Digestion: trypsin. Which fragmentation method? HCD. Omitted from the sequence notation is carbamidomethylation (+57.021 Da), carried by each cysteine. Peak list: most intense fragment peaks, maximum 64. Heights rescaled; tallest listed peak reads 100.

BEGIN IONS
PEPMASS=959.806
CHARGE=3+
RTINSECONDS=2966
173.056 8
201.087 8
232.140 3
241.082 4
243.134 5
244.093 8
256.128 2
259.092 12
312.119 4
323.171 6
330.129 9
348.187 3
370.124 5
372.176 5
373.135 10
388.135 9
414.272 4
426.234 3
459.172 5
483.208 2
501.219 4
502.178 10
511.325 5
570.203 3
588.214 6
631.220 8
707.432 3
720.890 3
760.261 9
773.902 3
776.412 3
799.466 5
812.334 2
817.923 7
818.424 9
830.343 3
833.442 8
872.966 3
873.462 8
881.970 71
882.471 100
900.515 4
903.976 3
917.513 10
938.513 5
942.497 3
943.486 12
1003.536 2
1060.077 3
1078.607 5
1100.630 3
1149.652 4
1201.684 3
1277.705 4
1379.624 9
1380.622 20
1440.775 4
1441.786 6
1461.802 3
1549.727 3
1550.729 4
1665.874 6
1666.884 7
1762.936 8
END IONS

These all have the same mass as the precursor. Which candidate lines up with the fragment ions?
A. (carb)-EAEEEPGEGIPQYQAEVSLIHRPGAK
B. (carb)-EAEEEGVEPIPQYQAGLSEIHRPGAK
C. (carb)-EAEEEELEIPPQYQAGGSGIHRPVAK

Answer: C

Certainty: confident
Fragment matches:
414.27 → y4
707.43 → y6
1078.61 → y11
1149.65 → y12
1277.71 → y13
1440.78 → y14
720.89 → y14++
1665.87 → y16
833.44 → y16++
1762.94 → y17
881.97 → y17++
938.51 → y18++
173.06 → b1
244.09 → b2
373.14 → b3
502.18 → b4
631.22 → b5
760.26 → b6
776.41 → y15-NH3++
872.97 → y17-H2O++
873.46 → y17-NH3++
312.12 → int(AEE-H2O)
323.17 → int(PPQ)
330.13 → int(AEE)
370.12 → int(EEE-H2O)
372.18 → int(EEL)
388.14 → int(EEE)
459.17 → int(AEEE)
501.22 → int(EEEL)
882.47 → y17++ isotope
1441.79 → y14 isotope
1666.88 → y16 isotope